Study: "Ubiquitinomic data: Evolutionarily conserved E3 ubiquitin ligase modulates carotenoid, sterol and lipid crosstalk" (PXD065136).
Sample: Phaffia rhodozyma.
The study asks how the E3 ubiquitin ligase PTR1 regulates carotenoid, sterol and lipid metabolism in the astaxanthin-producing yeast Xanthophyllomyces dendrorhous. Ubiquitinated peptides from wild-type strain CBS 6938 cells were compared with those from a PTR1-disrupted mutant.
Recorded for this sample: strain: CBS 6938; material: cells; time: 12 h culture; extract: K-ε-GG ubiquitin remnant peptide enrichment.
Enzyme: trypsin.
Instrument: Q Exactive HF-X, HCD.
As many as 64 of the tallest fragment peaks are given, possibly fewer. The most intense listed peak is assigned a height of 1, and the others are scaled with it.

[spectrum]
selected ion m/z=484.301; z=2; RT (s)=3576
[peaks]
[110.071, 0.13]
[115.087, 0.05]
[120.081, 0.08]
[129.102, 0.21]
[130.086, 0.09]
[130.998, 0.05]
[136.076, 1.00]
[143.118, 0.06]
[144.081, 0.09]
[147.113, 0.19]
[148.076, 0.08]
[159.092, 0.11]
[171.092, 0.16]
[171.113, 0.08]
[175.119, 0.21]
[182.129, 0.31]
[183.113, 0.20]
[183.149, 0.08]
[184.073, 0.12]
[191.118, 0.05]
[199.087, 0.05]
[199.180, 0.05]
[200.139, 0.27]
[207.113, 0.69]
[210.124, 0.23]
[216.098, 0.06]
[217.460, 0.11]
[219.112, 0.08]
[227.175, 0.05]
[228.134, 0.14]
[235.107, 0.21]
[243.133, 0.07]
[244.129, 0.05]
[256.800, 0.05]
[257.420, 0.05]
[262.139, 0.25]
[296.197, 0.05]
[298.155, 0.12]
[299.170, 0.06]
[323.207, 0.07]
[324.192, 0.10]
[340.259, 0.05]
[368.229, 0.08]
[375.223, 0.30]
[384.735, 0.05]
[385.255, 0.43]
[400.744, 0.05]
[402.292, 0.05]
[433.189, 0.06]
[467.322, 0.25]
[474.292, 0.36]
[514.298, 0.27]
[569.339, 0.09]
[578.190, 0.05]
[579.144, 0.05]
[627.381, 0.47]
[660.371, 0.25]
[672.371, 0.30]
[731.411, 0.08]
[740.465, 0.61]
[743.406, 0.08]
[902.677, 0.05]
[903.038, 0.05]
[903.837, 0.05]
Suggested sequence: QVILEPLR
Match confidence: firm
Alternatives: none in contention
Modified residues: none; Explained intensity: 28%; Cleavages seen: 5 of 7; Neutral mass: 966.587 Da; Stretches of unproven order: Q1-V2, P6-L7
Fragment assignments:
175.119 → y(1)
385.255 → y(3)
514.298 → y(4)
627.381 → y(5)
740.465 → y(6)
228.134 → b(2)
368.229 → y(3)-NH3
210.124 → b(2)-H2O
323.207 → b(3)-H2O
324.192 → b(3)-NH3
200.139 → a(2)